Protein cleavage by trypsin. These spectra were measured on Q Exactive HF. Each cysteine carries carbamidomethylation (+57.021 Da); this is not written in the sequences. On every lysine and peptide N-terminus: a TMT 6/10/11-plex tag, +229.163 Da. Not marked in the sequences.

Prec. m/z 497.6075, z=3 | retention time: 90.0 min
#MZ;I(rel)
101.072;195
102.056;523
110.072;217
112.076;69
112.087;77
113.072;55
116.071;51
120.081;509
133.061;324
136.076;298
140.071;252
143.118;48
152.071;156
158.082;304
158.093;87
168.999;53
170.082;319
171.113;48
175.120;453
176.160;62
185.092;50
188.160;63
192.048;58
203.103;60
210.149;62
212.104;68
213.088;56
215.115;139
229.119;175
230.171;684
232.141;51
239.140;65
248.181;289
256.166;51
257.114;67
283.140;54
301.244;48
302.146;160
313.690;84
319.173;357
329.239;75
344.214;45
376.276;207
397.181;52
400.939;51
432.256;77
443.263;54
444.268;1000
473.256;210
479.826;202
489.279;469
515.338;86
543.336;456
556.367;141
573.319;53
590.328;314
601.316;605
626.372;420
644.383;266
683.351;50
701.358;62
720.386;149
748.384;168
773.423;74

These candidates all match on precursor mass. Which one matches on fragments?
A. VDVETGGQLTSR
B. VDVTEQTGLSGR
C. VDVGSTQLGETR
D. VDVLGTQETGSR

B; VDVTEQTGLSGR.

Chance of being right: 99%
Peak assignments: 175.120 y1 +R; 232.141 y2 +G; 319.173 y3 +S; 432.256 y4 +L; 489.279 y5 +G; 590.328 y6 +T; 329.239 b1 +V; 444.268 b2 +D; 543.336 b3 +V; 644.383 b4 +T; 773.423 b5 +E; 158.093 y1-NH3; 215.115 y2-NH3; 302.146 y3-NH3; 701.358 y7-NH3; 626.372 b4-H2O; 301.244 a1; 515.338 a3; 101.072 immonium Q; 102.056 immonium E; 112.087 immonium R-NH3; 230.171 intact tag